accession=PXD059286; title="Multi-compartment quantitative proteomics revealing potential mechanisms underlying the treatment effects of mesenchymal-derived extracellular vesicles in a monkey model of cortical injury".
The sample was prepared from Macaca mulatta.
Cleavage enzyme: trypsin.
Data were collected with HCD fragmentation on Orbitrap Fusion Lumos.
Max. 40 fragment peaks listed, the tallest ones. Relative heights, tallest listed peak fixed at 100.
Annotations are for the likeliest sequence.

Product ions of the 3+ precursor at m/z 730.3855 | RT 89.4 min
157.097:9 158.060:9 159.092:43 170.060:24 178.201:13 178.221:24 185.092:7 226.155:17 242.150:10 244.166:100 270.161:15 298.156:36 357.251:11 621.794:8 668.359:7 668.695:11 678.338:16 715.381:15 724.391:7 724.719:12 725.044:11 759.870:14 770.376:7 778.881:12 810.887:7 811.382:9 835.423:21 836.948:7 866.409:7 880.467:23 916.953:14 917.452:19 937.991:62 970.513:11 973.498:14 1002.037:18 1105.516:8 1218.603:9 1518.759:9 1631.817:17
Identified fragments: 159.092 imm. W | 226.155 y(2)-H2O | 244.166 y(2) | 298.156 b(2)-NH3 | 357.251 y(3) | 668.359 y(16)+++ | 668.695 y(16)+++ iso1 | 724.719 parent-NH3+++ | 778.881 b(12)++ | 835.423 b(13)++ | 880.467 y(14)++ | 916.953 b(14)++ | 917.452 b(14)++ iso1 | 937.991 y(15)++ | 973.498 b(15)++ | 1002.037 y(16)++
Possible peptides:
#1 WKDSLEFRHIDELYLPK | 99%
Modifications: none
Calculated mass: 2188.1317 Da
Mass error: +1.4 ppm
Explained intensity: 61%
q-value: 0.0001
Neutral mass: 2188.135 Da